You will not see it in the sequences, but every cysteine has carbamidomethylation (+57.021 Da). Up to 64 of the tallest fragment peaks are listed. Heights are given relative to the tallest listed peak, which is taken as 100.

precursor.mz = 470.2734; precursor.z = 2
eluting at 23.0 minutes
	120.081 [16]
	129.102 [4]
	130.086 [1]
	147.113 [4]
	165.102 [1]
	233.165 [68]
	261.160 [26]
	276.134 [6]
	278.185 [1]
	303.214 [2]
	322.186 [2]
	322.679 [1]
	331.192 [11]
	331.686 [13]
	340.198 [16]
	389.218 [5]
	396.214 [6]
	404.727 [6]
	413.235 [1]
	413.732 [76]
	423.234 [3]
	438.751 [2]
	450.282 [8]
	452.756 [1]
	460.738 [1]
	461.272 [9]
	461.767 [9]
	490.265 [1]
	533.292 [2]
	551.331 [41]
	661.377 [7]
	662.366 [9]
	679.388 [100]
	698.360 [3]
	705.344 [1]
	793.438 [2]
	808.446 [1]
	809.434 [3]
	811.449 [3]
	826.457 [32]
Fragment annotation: 147.113 = y(1) +K | 303.214 = y(2) +R | 450.282 = y(3) +F | 551.331 = y(4) +T | 679.388 = y(5) +Q | 340.198 = y(5)^2+ | 826.457 = y(6) +F | 413.732 = y(6)^2+ | 261.160 = b(2) +IF | 389.218 = b(3) +Q | 490.265 = b(4) +T | 793.438 = b(6) +FR | 129.102 = y(1)-H2O | 130.086 = y(1)-NH3 | 661.377 = y(5)-H2O | 662.366 = y(5)-NH3 | 331.192 = y(5)-H2O^2+ | 331.686 = y(5)-NH3^2+ | 808.446 = y(6)-H2O | 809.434 = y(6)-NH3 | 404.727 = y(6)-H2O^2+ | 233.165 = a(2) | 461.272 = prec-H2O^2+ | 276.134 = int. FQ | 120.081 = F immonium
Candidate sequences:
1) IFQTFRK 99%
Formula: C45H70N12O10
Monoisotopic mass: 938.5338 Da
Matched intensity: 93%
Bonds covered: 6 of 6
Observed mass: 938.532 Da
Order taken from the database: none

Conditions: Conditions of this sample: run type: standard. Ions fragmented via HCD. These are synthetic peptides, not a digest.